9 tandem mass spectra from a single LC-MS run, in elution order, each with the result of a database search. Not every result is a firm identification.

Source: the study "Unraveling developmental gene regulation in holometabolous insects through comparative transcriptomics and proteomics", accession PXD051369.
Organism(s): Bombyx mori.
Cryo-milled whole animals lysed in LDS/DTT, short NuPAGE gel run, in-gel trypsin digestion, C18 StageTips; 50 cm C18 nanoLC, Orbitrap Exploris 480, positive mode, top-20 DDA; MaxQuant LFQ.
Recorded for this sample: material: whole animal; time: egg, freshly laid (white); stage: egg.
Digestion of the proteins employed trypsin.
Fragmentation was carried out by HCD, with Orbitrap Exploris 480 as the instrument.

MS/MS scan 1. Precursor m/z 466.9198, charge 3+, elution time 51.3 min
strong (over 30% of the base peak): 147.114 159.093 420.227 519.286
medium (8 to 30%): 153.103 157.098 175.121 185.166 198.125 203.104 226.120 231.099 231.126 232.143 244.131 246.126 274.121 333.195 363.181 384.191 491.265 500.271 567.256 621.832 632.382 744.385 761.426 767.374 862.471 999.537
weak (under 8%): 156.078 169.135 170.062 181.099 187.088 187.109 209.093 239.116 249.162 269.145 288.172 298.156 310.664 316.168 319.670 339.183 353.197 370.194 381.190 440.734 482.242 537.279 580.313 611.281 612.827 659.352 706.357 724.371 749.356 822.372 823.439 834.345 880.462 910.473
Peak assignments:
| m/z | ion |
|---|---|
| 147.114 | y1 +K |
| 333.195 | y2 +W |
| 420.227 | y3 +S |
| 632.382 | y5 +LV |
| 761.426 | y6 +E |
| 862.471 | y7 +T |
| 999.537 | y8 +H |
| 500.271 | y8++ |
| 621.832 | y10++ +DK |
| 157.098 | b2 +GV |
| 537.279 | b5 +DKH |
| 269.145 | b5++ |
| 319.670 | b6++ +T |
| 767.374 | b7 +E |
| 384.191 | b7++ |
| 880.462 | b8 +L |
| 440.734 | b8++ |
| 316.168 | y2-NH3 |
| 491.265 | y8-H2O++ |
| 612.827 | y10-H2O++ |
| 310.664 | b6-H2O++ |
| 244.131 | a3 |
| 187.109 | int VS |
| 203.104 | int TE-CO |
| 231.099 | int TE |
| 239.116 | int HT |
| 246.126 | int SW-CO |
| 274.121 | int SW |
| 381.190 | int DKH |
| 482.242 | int DKHT |
| 159.093 | Imm-W |
Putative peptide: GVDKHTELVSWK
Probability correct: 0.99
Elemental formula: C63H99N17O19 | Precursor mass error: +5.2 ppm | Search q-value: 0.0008 | Neutral mass: 1397.738 Da

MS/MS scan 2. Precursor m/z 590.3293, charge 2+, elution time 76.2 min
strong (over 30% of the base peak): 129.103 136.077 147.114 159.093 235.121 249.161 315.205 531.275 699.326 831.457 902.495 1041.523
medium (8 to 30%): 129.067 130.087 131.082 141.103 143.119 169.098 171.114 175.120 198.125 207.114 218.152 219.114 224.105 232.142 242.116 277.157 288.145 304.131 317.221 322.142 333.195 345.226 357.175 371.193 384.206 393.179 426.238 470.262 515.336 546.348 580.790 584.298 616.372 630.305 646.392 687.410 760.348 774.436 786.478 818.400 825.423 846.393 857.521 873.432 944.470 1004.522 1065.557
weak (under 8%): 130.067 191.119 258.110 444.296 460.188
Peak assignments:
| m/z | ion |
|---|---|
| 147.114 | y1 +K |
| 218.152 | y2 +A |
| 317.221 | y3 +V |
| 616.372 | y6 +GEI |
| 687.410 | y7 +A |
| 786.478 | y8 +V |
| 857.521 | y9 +A |
| 322.142 | b3 +SSF |
| 393.179 | b4 +A |
| 129.103 | y1-H2O |
| 130.087 | y1-NH3 |
| 304.131 | b3-H2O |
Putative peptide: SSFAVAGEIVAK at M+1
Probability correct: 0.99
Elemental formula: C53H87N13O17 | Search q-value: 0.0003 | Neutral mass: 1178.644 Da (M+1 peak)

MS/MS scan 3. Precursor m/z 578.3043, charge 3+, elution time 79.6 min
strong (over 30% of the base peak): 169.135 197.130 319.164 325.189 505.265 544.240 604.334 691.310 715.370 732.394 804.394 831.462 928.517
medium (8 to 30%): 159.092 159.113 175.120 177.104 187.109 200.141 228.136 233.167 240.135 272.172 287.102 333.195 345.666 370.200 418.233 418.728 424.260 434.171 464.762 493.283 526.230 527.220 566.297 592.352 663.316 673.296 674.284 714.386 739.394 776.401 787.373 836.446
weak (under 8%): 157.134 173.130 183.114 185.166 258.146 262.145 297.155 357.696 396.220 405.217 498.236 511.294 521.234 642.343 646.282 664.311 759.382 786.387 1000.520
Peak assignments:
| m/z | ion |
|---|---|
| 262.145 | y2 +DK |
| 319.164 | y3 +G |
| 418.233 | y4 +V |
| 505.265 | y5 +S |
| 604.334 | y6 +V |
| 732.394 | y7 +Q |
| 831.462 | y8 +V |
| 928.517 | y9 +P |
| 464.762 | y9++ |
| 258.146 | b2 +KE |
| 544.240 | b5 +NGD |
| 691.310 | b6 +F |
| 804.394 | b7 +I |
| 1000.520 | b9 +PV |
| 714.386 | y7-H2O |
| 715.370 | y7-NH3 |
| 357.696 | y7-H2O++ |
| 240.135 | b2-H2O |
| 526.230 | b5-H2O |
| 673.296 | b6-H2O |
| 674.284 | b6-NH3 |
| 786.387 | b7-H2O |
| 787.373 | b7-NH3 |
| 663.316 | a6 |
| 776.401 | a7 |
| 159.113 | int VS-CO |
| 169.135 | int PV-CO |
| 187.109 | int VS |
| 197.130 | int PV |
| 200.141 | int VQ-CO |
| 228.136 | int VQ |
| 287.102 | int NGD |
| 325.189 | int PVQ |
| 424.260 | int PVQV |
| 434.171 | int NGDF |
| 511.294 | int PVQVS |
Putative peptide: KENGDFIPVQVSVGDK at M+1
Probability correct: 0.99
Elemental formula: C76H122N20O26 | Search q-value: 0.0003 | Neutral mass: 1731.891 Da (M+1 peak)

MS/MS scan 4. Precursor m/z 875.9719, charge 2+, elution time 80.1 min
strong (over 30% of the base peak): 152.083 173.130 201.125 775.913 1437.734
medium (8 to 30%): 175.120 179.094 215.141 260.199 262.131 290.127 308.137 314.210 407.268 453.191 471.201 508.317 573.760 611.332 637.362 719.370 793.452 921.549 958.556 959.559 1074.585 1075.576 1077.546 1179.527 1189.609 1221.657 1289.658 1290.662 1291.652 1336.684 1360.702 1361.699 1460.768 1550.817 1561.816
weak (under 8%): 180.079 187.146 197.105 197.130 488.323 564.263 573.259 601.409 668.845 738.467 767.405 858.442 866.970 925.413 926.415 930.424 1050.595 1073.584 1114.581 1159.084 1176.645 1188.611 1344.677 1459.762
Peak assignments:
| m/z | ion |
|---|---|
| 260.199 | y2 +LK |
| 407.268 | y3 +F |
| 508.317 | y4 +T |
| 637.362 | y5 +E |
| 793.452 | y7 +GV |
| 921.549 | y8 +K |
| 1050.595 | y9 +E |
| 1221.657 | y11 +GN |
| 611.332 | y11++ |
| 1336.684 | y12 +D |
| 668.845 | y12++ |
| 1437.734 | y13 +T |
| 719.370 | y13++ |
| 1550.817 | y14 +L |
| 775.913 | y14++ |
| 201.125 | b2 +TV |
| 314.210 | b3 +L |
| 1114.581 | b11 |
| 1344.677 | b13 +ET |
| 767.405 | y14-NH3++ |
| 173.130 | a2 |
| 866.970 | p-H2O++ |
| 187.146 | int LT-CO |
| 197.130 | int LT-H2O |
| 215.141 | int LT |
Putative peptide: TVLTDGNEKGVETFLK
Probability correct: 0.75
Neutral mass: 1749.929 Da

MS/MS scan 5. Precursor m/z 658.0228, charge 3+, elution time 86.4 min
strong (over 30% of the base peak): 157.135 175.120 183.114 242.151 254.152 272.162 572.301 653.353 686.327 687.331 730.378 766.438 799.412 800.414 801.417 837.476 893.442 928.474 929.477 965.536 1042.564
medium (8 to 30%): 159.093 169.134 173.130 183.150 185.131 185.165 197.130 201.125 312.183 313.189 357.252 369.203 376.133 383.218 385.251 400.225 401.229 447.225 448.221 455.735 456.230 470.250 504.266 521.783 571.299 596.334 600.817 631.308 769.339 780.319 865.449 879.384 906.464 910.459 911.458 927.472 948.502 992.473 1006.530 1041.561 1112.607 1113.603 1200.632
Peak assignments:
| m/z | ion |
|---|---|
| 175.120 | y1 +R |
| 312.183 | y2 +H |
| 369.203 | y3 +G |
| 596.334 | y5 +NL |
| 653.353 | y6 +G |
| 766.438 | y7 +I |
| 837.476 | y8 +A |
| 965.536 | y9 +Q |
| 631.308 | b6 |
| 730.378 | b7 +V |
| 893.442 | b8 +Y |
| 447.225 | b8++ |
| 1006.530 | b9 +I |
| 948.502 | y9-NH3 |
| 865.449 | a8 |
| 242.151 | int AIG |
| 313.189 | int IQA |
Putative peptide: DSTKAQVYIQAIGNLGHR at M+1
Probability correct: 0.99
Elemental formula: C85H139N27O27 | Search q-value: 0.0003 | Neutral mass: 1971.047 Da (M+1 peak)

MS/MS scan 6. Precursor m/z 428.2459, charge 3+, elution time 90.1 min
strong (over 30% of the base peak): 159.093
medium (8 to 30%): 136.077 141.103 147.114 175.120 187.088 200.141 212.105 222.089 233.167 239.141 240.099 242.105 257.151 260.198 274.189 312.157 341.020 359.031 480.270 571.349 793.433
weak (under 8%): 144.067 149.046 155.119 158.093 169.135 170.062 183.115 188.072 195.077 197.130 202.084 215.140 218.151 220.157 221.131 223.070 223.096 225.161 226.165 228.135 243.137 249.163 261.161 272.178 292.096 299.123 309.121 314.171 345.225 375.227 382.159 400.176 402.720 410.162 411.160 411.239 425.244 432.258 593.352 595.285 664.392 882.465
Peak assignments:
| m/z | ion |
|---|---|
| 175.120 | y1 +R |
| 480.270 | y4 +PHA |
| 593.352 | y5 +L |
| 664.392 | y6 +A |
| 793.433 | y7 +E |
| 228.135 | b2 +NI |
| 158.093 | y1-NH3 |
| 200.141 | a2 |
Putative peptide: NIFLEALPHAR at M+2
Probability correct: 0.90
Elemental formula: C59H93N17O15 | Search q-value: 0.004 | Neutral mass: 1281.716 Da (M+2 peak)

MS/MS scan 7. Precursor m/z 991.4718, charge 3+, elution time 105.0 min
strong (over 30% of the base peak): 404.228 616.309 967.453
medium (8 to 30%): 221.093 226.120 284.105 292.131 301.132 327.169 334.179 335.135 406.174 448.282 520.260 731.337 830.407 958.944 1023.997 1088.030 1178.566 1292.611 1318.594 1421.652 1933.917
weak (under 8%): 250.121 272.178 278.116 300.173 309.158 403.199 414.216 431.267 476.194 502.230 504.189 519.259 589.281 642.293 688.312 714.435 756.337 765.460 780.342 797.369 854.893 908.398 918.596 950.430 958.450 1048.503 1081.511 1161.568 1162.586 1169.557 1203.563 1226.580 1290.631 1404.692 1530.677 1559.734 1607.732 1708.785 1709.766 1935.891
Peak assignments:
| m/z | ion |
|---|---|
| 404.228 | y4 |
| 519.259 | y5 +D |
| 616.309 | y6 +P |
| 731.337 | y7 +D |
| 830.407 | y8 +V |
| 1081.511 | y10 +NH |
| 1178.566 | y11 +P |
| 1292.611 | y12 +N |
| 1421.652 | y13 +E |
| 1607.732 | y14 +W |
| 1708.785 | y15 +T |
| 854.893 | y15++ |
| 1023.997 | y18++ +LPQ |
| 1088.030 | y20++ +GA |
| 1169.557 | y21++ +Y |
| 1226.580 | y22++ +N |
| 221.093 | b2 +GY |
| 334.179 | b3 +I |
| 520.260 | b4 +W |
| 797.369 | b6 +NY |
| 502.230 | y5-NH3 |
| 958.450 | y17-H2O++ |
| 958.944 | y17-NH3++ |
| 780.342 | b6-NH3 |
| 908.398 | b8-NH3 |
| 226.120 | int PQ |
| 250.121 | int NY-CO |
| 272.178 | int IW-CO |
| 278.116 | int NY |
| 292.131 | int YGA |
| 300.173 | int IW |
| 301.132 | int WN |
| 309.158 | int PQT-H2O |
| 327.169 | int PQT |
| 335.135 | int NYG |
| 406.174 | int NYGA |
| 414.216 | int IWN |
| 642.293 | int PQTWE |
| 756.337 | int PQTWEN |
Putative peptide: GYIWNYGALPQTWENPNHVDPDTGAR at M+1
Probability correct: 0.95
Elemental formula: C134H187N37O41 | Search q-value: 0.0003 | Neutral mass: 2971.394 Da (M+1 peak)

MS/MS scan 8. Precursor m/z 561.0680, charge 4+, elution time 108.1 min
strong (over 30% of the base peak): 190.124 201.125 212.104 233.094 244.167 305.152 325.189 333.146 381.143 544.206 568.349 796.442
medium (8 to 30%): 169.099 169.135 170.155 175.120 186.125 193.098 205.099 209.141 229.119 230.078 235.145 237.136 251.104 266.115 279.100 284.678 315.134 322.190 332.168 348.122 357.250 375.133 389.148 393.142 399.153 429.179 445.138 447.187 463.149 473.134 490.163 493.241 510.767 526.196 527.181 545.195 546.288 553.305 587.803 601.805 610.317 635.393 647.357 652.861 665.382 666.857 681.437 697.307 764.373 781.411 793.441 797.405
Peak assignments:
| m/z | ion |
|---|---|
| 244.167 | y2 +PK |
| 357.250 | y3 +L |
| 568.349 | y5 +PN |
| 284.678 | y5++ |
| 681.437 | y6 +L |
| 237.136 | b2 +HV |
| 764.373 | b7 |
| 510.767 | b9++ +K(cam)A |
| 546.288 | b10++ +A |
| 610.317 | b12++ +AG |
| 666.857 | b13++ +L |
| 601.805 | b12-NH3++ |
| 209.141 | a2 |
| 325.189 | int LPN |
Putative peptide: HVNNDALK(cam)AAAGLLDLPNLPK
Probability correct: 0.70
Neutral mass: 2240.243 Da

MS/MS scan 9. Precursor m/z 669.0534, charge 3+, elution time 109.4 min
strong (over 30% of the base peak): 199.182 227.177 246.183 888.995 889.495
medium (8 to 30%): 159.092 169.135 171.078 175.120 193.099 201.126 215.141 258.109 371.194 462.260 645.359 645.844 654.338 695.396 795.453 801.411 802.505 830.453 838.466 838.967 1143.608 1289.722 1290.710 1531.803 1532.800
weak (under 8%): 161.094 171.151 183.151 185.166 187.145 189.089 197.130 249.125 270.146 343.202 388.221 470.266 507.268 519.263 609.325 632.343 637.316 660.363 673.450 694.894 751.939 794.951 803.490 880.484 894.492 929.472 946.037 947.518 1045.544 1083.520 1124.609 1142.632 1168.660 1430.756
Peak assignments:
| m/z | ion |
|---|---|
| 246.183 | y2 +VK |
| 462.260 | y4 +SE |
| 609.325 | y5 +F |
| 947.518 | y8 +PQI |
| 1289.722 | y10 +WR |
| 645.359 | y10++ |
| 694.894 | y11++ +V |
| 794.951 | y13++ +SL |
| 838.466 | y14++ +S |
| 888.995 | y15++ +T |
| 227.177 | b2 +LL |
| 880.484 | y15-NH3++ |
| 199.182 | a2 |
| 161.094 | int TS-CO |
| 171.078 | int TS-H2O |
| 187.145 | int LT-CO |
| 189.089 | int TS |
| 197.130 | int LT-H2O |
| 201.126 | int SL |
| 215.141 | int LT |
| 159.092 | Imm-W |
| 695.396 | y11++ iso1 |
| 795.453 | y13++ iso1 |
| 838.967 | y14++ iso1 |
| 889.495 | y15++ iso1 |
Putative peptide: LLTSSLVWRPQIFSEVK at M+2
Probability correct: 0.99
Elemental formula: C94H151N23O25 | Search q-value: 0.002 | Neutral mass: 2004.138 Da (M+2 peak)